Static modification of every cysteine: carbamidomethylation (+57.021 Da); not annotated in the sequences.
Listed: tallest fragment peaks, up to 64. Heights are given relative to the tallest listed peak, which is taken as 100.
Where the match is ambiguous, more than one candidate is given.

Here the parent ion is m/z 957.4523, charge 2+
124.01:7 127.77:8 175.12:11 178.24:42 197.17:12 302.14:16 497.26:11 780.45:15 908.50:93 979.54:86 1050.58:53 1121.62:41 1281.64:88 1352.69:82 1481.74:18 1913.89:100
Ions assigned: 175.12 y1 +R; 497.26 y5; 780.45 y8 +ALV; 908.50 y10 +GA; 979.54 y11 +A; 1050.58 y12 +A; 1121.62 y13 +A; 1281.64 y14 +C; 1352.69 y15 +A; 1481.74 y16 +E; 302.14 b3 +SDV; 1913.89 precursor
First choice: SDVMEACAAAGAALVGAGHR
How sure: 99%
Modifications: only the fixed ones; Formula: C77H128N26O27S2; Calculated mass: 1912.8884 Da; Precursor error: +0.9 ppm; Backbone bonds with an ion: 11 of 19; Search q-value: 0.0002; Species: Trichoplusia ni; Residues the ladder does not order: S1-V3, G11-A12, A13-V15, G16-H19

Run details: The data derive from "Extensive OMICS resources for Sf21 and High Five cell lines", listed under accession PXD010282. The study's record names Spodoptera frugiperda and Trichoplusia ni. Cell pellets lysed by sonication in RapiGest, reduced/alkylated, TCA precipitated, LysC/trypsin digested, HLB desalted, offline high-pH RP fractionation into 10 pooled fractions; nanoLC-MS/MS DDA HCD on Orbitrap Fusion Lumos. Sample details: strain: High Five; material: cells; extract: tryptic peptides, high pH reversed-phase prefractionated; method: MaxQuant Andromeda peak list, HCD FTMS. Protease: trypsin. The software merged each recognised isotope cluster into one peak at charge 1.